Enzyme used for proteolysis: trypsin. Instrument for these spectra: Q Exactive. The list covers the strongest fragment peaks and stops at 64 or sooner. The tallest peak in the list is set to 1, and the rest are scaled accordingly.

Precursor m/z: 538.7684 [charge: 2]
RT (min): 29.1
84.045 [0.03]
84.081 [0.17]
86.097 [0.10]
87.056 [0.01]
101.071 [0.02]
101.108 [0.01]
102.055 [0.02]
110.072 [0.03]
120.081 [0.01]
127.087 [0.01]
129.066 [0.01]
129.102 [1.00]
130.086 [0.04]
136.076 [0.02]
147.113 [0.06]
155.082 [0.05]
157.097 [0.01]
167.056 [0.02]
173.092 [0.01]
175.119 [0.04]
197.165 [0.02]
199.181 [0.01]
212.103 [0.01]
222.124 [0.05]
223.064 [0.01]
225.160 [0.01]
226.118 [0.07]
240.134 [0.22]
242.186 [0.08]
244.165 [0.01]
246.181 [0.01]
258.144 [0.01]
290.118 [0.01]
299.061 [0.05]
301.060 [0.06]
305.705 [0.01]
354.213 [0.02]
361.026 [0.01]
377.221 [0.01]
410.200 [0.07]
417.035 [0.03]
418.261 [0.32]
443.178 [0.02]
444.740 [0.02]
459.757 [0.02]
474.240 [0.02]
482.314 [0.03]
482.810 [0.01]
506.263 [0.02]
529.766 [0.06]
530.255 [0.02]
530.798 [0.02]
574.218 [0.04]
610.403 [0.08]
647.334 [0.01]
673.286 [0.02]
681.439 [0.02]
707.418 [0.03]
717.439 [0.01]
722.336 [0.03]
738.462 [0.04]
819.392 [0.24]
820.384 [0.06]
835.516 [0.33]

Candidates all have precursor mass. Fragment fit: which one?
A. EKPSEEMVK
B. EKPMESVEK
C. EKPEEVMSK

Chosen: A (EKPSEEMVK). Series b and y, matched ions: 9 for A, 6 for B and 6 for C.

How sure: almost certain, 99%
Interpreted peaks: [(129.102, "y_1-H2O"), (819.392, "y_7"), (240.134, "b_2-H2O"), (84.081, "imm(K-NH3)"), (410.200, "y_7++"), (147.113, "y_1"), (529.766, "prec-H2O++"), (130.086, "y_1-NH3"), (574.218, "internal PSEEM"), (84.045, "imm(E-H2O)"), (722.336, "y_6"), (673.286, "internal PSEEMV"), (443.178, "internal PSEE"), (102.055, "a_1"), (530.255, "prec-NH3++"), (474.240, "y_8++"), (506.263, "y_4"), (377.221, "y_3"), (258.144, "b_2"), (246.181, "y_2"), (101.108, "imm(K)")]
Likely also present: LKPGAPLRPK (2+, m/z 538.85): b_2 242.186, y_2 244.165, y_5 610.403, y_6 681.439, y_7 738.462, y_8 835.516